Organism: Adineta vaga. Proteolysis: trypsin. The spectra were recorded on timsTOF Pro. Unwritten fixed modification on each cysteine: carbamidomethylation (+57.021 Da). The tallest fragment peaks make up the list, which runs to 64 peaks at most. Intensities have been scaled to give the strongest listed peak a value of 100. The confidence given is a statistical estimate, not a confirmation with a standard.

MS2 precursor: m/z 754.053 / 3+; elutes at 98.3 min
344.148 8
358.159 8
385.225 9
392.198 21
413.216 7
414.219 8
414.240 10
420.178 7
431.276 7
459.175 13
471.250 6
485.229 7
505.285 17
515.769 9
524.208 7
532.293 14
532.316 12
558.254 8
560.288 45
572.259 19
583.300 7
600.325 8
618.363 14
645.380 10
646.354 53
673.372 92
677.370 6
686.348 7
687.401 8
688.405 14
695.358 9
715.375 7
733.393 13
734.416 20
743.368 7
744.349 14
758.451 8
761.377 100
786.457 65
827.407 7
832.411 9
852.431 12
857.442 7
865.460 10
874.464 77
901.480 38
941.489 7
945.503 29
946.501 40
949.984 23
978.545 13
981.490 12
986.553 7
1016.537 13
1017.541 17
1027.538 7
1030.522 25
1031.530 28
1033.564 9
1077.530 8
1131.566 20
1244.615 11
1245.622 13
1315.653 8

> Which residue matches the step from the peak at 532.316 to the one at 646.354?
Delta = 114.038; match: asparagine (N) (residue mass 114.043).

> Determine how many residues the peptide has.
It has 21 residues.

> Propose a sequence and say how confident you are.
- PAPFFLLDEVDAALDNTNIGK, 0.99

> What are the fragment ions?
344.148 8 internal DEV
358.159 8 internal LDE
385.225 9 a4+
392.198 21 internal PFF
413.216 7 b4+
414.219 8 ?
414.240 10 y4-NH3+
420.178 7 ?
431.276 7 ?
459.175 13 internal DEVD
471.250 6 ?
485.229 7 ?
505.285 17 ?
515.769 9 ?
524.208 7 ?
532.293 14 a5+
532.316 12 y5+
558.254 8 ?
560.288 45 b5+
572.259 19 ?
583.300 7 ?
600.325 8 ?
618.363 14 internal PFFLL
645.380 10 a6+
646.354 53 y6+
673.372 92 b6+
677.370 6 ?
686.348 7 ?
687.401 8 ?
688.405 14 ?
695.358 9 ?
715.375 7 ?
733.393 13 internal PFFLLD
734.416 20 ?
743.368 7 y7-H2O+
744.349 14 y7-NH3+
758.451 8 ?
761.377 100 y7+
786.457 65 b7+
827.407 7 ?
832.411 9 ?
852.431 12 ?
857.442 7 y8-NH3+
865.460 10 ?
874.464 77 y8+
901.480 38 b8+
941.489 7 ?
945.503 29 y9+
946.501 40 ?
949.984 23 ?
978.545 13 ?
981.490 12 ?
986.553 7 ?
1016.537 13 y10+
1017.541 17 ?
1027.538 7 ?
1030.522 25 b9+
1031.530 28 b9+ isotope
1033.564 9 ?
1077.530 8 ?
1131.566 20 y11+
1244.615 11 b11+
1245.622 13 b11+ isotope
1315.653 8 b12+

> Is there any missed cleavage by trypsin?
None present.

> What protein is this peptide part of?
Structural maintenance of chromosomes protein (EDS130_LOCUS8722, A0A813Y440, Adineta ricciae), residues 1192 to 1212; the same sequence is also encoded elsewhere (other genes: 14).